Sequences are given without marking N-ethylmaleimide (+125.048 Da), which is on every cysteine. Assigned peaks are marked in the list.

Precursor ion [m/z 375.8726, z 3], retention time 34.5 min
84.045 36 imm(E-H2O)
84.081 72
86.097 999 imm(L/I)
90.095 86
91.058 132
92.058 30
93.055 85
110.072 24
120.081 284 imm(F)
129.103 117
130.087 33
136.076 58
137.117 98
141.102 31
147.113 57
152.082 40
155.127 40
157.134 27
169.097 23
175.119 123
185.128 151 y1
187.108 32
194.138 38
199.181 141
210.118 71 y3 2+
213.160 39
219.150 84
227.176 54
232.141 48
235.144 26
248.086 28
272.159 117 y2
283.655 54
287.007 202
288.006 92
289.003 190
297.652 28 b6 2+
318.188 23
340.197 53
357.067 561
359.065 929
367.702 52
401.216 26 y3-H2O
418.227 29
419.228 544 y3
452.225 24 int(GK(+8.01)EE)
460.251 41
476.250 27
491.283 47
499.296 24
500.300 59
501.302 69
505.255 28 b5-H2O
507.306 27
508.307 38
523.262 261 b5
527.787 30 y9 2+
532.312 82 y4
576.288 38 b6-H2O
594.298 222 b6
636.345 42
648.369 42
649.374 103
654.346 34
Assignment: AGK(+8.01)EEAIFSR(+10.01) [0.99]
Formula: C36[13C]12H78N8[15N]6O16 | Calculated monoisotopic mass: 1124.5945 Da | Bond coverage: 6 of 9 | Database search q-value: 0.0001 | Protein: LD40680p (CG8185, Q7K4H1) | Location: 496-505 | Organism: Drosophila melanogaster | Observed mass: 1124.596 Da | Order not fixed by the main ion series: G2-E5

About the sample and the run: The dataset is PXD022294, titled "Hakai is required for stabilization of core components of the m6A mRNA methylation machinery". The sample is from Drosophila melanogaster. Experimental condition: strain: S2R+; material: cells; silac mix: Hakai knockdown (heavy) vs lacZ control knockdown (light), forward. The proteins were cleaved with trypsin. Peptides were fragmented with HCD and the spectra were recorded on Q Exactive Plus.